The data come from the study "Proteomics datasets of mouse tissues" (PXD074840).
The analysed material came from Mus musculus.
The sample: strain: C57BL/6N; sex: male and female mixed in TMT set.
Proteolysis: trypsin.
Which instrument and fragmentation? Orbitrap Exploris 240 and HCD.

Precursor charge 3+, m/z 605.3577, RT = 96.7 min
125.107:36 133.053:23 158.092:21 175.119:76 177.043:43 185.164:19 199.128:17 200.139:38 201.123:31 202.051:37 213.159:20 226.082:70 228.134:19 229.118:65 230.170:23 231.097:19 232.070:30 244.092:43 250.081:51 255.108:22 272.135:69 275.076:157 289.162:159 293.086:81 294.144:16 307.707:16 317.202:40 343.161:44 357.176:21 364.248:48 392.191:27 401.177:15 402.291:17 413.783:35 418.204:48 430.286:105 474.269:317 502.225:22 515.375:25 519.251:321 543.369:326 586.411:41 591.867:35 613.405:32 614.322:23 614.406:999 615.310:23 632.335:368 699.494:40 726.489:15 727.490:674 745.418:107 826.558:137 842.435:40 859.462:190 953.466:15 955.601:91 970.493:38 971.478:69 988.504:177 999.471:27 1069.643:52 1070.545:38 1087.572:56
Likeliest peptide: [+229.1629]-SLLAIVENLLTENR
P(correct): 0.99
Modified residues: a TMT 6/10/11-plex tag on the N-terminus
Chemical formula: C77[13C]4H141N20[15N]O25
Precursor error: +0.0 ppm
Intensity explained: 82%
Bond coverage: 13 of 13
Species: Mus musculus
Measured neutral mass: 1813.051 Da
Order not fixed by the main ion series: none
Ion assignments: y1-NH3 at 158.092, y1 at 175.119, int(IV-CO) at 185.164, int(NL-CO) at 200.139, int(VE-CO) at 201.123, int(IV) at 213.159, int(EN-H2O) at 226.082, int(NL) at 228.134, int(VE) at 229.118, whole tag at 230.170, int(TE) at 231.097, int(EN) at 244.092, y2-NH3 at 272.135, y2 at 289.162, b1 at 317.202, int(VEN) at 343.161, int(ENL) at 357.176, y3-NH3 at 401.177, a2 at 402.291, y3 at 418.204, b2 at 430.286, y4-NH3 at 502.225, a3 at 515.375, y4 at 519.251, b3 at 543.369, a4 at 586.411, y5-H2O at 614.322, b4 at 614.406, y5-NH3 at 615.310, y5 at 632.335, a5 at 699.494, b5 at 727.490, y6 at 745.418, b6 at 826.558, y7-NH3 at 842.435, y7 at 859.462, b7 at 955.601, y8-H2O at 970.493, y8-NH3 at 971.478, y8 at 988.504, b8 at 1069.643, y9-NH3 at 1070.545, y9 at 1087.572